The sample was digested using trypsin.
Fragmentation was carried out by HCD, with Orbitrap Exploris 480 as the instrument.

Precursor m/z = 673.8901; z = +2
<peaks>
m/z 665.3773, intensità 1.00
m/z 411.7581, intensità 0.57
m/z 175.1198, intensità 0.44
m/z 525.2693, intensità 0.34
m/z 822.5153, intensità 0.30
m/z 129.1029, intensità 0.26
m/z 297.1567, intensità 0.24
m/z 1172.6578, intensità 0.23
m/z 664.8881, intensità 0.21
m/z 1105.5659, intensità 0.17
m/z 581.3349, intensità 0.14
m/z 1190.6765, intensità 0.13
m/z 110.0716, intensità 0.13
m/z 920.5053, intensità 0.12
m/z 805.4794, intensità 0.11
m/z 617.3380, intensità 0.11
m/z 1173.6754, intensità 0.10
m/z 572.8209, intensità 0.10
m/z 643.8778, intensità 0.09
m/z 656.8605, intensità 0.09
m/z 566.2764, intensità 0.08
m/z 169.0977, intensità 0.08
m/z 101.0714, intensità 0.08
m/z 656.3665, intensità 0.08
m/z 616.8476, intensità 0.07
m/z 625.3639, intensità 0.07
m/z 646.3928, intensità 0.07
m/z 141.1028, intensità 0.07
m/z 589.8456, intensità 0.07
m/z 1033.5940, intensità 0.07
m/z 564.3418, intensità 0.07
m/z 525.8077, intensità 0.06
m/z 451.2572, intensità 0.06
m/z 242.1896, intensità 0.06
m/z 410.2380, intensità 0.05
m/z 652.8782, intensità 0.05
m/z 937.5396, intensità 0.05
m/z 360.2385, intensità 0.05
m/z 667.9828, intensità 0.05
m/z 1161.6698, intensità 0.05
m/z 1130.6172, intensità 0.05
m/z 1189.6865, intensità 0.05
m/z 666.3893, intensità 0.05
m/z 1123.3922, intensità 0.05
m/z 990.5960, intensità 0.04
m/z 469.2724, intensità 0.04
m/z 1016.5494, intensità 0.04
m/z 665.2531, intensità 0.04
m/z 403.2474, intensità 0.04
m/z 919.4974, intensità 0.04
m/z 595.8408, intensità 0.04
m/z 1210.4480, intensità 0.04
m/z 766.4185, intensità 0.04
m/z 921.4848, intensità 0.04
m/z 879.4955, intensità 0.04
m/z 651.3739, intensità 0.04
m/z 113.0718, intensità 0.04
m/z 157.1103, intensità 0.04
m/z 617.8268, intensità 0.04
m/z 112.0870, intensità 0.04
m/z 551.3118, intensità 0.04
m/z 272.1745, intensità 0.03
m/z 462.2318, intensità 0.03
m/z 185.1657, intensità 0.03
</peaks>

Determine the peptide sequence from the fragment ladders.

For the precursor at m/z 673.8901 in charge state 2+, the neutral mass is 1345.766 Da.

The y series goes from the C-terminus, and its starting value is water plus a proton (19.018):
y1 175.1198: +156.1020 = R
y? 822.5153: +647.3955 = an unresolved gap
y? 937.5396: +115.0243 = D
End of the y ladder to MH+: 409.23 = an unresolved gap

b-ion series, N-terminus onward, starting at 1.007 (a proton):
b2 169.0977: +168.0904 = a gap that may be A + P (this step gives no order)
b3 297.1567: +128.0590 = Q
b4 410.2380: +113.0813 = L/I
b5 525.2693: +115.0313 = D
b7 766.4185: +241.1492 = a gap that may be L/I + Q (this step gives no order)
b8 879.4955: +113.0770 = L/I
b9 1016.5494: +137.0539 = H
b10 1172.6578: +156.1084 = R
Remainder from the last b ion to MH+ minus water: 156.10 = R

Reading, N- to C-terminus: {168.0904}QLD{241.1492}LHRR (unresolved stretches are given as masses). Mass does not tell L from I, so L stands for either.

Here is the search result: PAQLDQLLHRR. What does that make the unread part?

168.0904 = PA (calculated 168.090)
241.1492 = QL (calculated 241.143)
Total: 1345.758 Da calculated, 1345.766 Da from the precursor.

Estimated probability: 99%
Marked peaks: imm(Q) at 101.0714 | imm(H) at 110.0716 | imm(R-17) at 112.0870 | a2 at 141.1028 | y1-18 at 157.1103 | b2 at 169.0977 | y1 at 175.1198 | b3 at 297.1567 | y6-17(2+) at 403.2474 | b4 at 410.2380 | y6(2+) at 411.7581 | y3-17 at 451.2572 | y7(2+) at 469.2724 | b5 at 525.2693 | y8(2+) at 525.8077 | y4-17 at 564.3418 | y9-17(2+) at 581.3349 | y9(2+) at 589.8456 | y10-17(2+) at 616.8476 | y10(2+) at 625.3639 | precursor-18(2+) at 664.8881 | precursor-17(2+) at 665.3773 | b7 at 766.4185 | y6-17 at 805.4794 | y6 at 822.5153 | b8 at 879.4955 | y7-17 at 920.5053 | y7 at 937.5396 | b9 at 1016.5494 | y8-17 at 1033.5940 | y9-17 at 1161.6698 | b10 at 1172.6578